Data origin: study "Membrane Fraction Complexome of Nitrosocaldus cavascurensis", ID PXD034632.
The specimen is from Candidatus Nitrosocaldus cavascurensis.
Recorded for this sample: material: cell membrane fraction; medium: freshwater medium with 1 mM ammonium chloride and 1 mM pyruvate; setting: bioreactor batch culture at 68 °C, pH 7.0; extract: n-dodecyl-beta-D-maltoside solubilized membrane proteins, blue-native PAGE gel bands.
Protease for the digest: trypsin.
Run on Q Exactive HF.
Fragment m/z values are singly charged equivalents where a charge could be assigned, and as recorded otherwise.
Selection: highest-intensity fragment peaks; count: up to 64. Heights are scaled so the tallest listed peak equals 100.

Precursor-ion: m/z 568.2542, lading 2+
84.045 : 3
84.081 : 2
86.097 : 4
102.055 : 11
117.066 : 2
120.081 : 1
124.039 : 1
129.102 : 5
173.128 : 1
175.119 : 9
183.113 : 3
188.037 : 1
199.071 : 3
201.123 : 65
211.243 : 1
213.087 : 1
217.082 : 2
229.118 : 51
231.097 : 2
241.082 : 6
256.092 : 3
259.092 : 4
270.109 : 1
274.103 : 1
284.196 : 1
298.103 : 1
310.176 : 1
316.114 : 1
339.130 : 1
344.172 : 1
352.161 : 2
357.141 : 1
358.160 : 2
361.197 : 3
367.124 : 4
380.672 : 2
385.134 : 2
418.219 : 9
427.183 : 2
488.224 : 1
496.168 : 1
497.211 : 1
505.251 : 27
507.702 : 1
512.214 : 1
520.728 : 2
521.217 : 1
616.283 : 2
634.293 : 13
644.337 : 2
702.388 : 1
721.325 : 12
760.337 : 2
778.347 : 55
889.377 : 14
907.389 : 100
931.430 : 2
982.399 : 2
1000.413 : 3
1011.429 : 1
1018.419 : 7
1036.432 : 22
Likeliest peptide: VEEGSESGWR (very strong)
Chemical formula: C47H70N14O19; Monoisotopic mass: 1134.4942 Da; Precursor mass error: -0.3 ppm; Explained intensity: 88%; Cleavages seen: 9 of 9; Taxon: Candidatus Nitrosocaldus; Neutral mass: 1134.494 Da; Order taken from the database: none
Explained peaks: 907.389 -> y8, 201.123 -> a2, 778.347 -> y7, 229.118 -> b2, 505.251 -> y4, 1036.432 -> y9, 889.377 -> y8-18, 634.293 -> y5, 721.325 -> y6, 102.055 -> Imm-E, 418.219 -> y3, 175.119 -> y1, 1018.419 -> y9-18, 241.082 -> internal EE-18, 259.092 -> internal EE, 84.045 -> Imm-E-18, 199.071 -> internal SE-18, 361.197 -> y2, 256.092 -> internal EGS-18, 231.097 -> internal EE-28, 760.337 -> y7-18, 217.082 -> internal SE, 616.283 -> y5-18, 380.672 -> y7-18(2+), 352.161 -> y6-18(2+), 358.160 -> b3, 316.114 -> internal EEG, 274.103 -> internal EGS, 344.172 -> y2-17, 298.103 -> internal EEG-18, 488.224 -> y4-17